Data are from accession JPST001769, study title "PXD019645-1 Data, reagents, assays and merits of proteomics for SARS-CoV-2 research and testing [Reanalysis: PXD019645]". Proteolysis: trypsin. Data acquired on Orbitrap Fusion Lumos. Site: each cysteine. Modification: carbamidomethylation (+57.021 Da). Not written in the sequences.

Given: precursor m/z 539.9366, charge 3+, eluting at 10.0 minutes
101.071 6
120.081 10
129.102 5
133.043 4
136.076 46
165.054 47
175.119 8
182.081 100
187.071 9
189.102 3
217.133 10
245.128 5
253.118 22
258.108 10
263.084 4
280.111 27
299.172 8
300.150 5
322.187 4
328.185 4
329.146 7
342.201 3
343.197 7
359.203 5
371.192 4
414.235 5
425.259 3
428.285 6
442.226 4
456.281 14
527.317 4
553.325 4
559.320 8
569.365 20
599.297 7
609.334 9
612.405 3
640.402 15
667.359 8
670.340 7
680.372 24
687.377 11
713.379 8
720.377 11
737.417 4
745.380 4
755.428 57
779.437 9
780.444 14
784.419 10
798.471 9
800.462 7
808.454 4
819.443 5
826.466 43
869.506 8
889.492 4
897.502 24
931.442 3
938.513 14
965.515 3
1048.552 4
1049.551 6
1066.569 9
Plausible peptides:
- CFPFQGTLNQHLR (0.99)
PTMs: only the fixed ones
Molecular formula: C72H108N22O19S
Stretches of unproven order: C1-F4, G6-T7, H11-L12
Ion assignments: 280.11 [a_2] | 780.44 [y_6] | 938.51 [y_8] | 720.38 [y_12-H2O^2] | 120.08 [Imm-F] | 1066.57 [y_9] | 667.36 [y_5] | 175.12 [y_1] | 101.07 [Imm-Q] | 1049.55 [y_9-NH3] | 1048.55 [y_9-H2O] | 133.04 [a_1] | 553.33 [y_4] | 425.26 [y_3]